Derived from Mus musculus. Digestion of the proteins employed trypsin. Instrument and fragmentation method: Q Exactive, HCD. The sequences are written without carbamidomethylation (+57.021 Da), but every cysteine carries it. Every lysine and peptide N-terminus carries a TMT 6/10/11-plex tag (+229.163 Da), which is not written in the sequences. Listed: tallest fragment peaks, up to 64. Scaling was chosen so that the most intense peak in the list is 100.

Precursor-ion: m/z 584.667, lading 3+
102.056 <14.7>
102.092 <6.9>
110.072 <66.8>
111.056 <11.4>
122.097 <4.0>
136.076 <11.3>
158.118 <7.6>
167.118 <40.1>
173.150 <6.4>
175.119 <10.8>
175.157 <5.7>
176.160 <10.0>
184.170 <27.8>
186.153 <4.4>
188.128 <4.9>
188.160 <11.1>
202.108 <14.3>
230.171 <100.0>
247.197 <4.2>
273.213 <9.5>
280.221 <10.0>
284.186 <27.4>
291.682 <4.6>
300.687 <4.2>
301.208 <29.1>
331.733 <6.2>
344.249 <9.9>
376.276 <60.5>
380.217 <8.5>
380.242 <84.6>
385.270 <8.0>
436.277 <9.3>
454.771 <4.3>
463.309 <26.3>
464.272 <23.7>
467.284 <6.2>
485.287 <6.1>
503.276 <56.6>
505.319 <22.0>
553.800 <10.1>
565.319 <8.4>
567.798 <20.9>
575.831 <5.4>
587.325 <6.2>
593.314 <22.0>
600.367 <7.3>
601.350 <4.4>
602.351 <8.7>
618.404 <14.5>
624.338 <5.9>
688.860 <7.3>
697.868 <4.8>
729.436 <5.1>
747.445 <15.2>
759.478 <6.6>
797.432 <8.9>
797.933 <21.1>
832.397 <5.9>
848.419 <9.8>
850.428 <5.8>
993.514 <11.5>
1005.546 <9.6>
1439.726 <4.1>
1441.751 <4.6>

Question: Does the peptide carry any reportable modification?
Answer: The answer is no.

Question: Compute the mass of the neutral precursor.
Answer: Subtract 1.00728 from the m/z and multiply the result by 3: 1750.979 Da.

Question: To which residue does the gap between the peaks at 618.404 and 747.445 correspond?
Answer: The spacing comes out at 129.041. That corresponds to glutamate (E), residue mass 129.043.

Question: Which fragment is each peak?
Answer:
mz,ion
376.276,y1 +K
505.319,y2 +E
618.404,y3 +L
747.445,y4 +E
993.514,y6 +MD
759.478,b3 +KGD
380.242,b3²⁺
1005.546,b5 +MD
503.276,b5²⁺
567.798,b6²⁺ +E
624.338,b7²⁺ +L
688.860,b8²⁺ +E
729.436,y4-H2O
102.056,imm. E
230.171,intact tag

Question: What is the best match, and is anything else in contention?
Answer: KGDMDELEK
Confidence: very strong, 99%

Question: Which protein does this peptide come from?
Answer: Structural maintenance of chromosomes protein 1A (Smc1a, Q9CU62), residues 330 to 338.

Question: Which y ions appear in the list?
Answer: y1, y2, y3, y4 and y6.

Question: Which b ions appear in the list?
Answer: b3, b5, b6, b7 and b8.

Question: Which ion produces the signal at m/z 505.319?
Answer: m/z 505.319 = y2; the last 2 residues (EK), charge 1+.